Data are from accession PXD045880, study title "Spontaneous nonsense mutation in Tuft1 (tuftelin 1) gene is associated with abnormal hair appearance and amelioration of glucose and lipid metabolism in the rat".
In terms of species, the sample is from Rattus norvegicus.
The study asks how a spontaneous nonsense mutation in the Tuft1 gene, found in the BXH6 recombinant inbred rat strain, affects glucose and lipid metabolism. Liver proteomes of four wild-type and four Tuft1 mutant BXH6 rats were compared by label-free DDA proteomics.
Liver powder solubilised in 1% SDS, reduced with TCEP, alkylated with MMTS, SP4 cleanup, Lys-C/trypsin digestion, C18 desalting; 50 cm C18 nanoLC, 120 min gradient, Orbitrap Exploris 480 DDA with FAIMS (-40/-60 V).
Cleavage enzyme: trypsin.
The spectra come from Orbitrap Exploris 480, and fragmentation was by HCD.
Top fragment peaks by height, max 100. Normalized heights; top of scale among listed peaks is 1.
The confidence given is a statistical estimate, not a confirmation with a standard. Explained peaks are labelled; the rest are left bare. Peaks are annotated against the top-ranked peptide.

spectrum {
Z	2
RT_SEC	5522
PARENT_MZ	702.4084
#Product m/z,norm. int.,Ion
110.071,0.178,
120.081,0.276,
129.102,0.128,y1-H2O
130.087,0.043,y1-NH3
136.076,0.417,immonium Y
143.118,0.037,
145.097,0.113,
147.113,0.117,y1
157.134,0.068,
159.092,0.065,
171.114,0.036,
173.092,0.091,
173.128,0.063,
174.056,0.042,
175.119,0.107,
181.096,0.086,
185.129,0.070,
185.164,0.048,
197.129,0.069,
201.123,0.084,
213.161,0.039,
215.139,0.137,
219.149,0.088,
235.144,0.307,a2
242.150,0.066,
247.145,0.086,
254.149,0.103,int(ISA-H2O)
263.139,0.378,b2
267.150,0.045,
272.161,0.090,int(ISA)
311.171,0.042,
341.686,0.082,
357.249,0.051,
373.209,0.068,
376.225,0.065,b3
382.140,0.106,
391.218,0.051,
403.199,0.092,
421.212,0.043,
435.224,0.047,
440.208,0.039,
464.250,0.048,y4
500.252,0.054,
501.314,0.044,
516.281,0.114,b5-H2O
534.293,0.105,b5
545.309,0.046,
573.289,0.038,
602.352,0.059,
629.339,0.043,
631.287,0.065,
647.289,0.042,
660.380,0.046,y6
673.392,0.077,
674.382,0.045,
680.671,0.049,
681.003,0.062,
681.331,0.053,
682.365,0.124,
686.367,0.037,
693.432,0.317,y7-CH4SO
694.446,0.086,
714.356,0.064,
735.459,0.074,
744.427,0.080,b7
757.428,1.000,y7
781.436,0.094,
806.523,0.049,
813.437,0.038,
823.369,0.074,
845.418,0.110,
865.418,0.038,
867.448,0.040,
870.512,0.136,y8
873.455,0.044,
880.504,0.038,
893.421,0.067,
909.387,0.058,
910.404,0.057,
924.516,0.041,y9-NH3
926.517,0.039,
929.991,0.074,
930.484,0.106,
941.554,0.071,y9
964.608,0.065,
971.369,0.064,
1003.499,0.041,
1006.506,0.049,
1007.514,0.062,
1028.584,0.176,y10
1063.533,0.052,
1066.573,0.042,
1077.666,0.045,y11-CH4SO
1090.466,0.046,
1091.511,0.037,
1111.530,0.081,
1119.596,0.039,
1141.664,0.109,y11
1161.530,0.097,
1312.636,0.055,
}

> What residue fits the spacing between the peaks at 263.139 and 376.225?
They sit 113.086 apart, and that matches leucine or isoleucine (L/I) (residue mass 113.084).

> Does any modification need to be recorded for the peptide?
Yes, it bears oxidation on M12.

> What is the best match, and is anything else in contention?
YVISAIPPVLGM[Oxidation]K
Estimated confidence: firm, 99%

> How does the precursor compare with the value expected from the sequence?
From the calculated m/z, 702.4020, an error of +9.1 ppm follows.

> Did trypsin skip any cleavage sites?
It has none.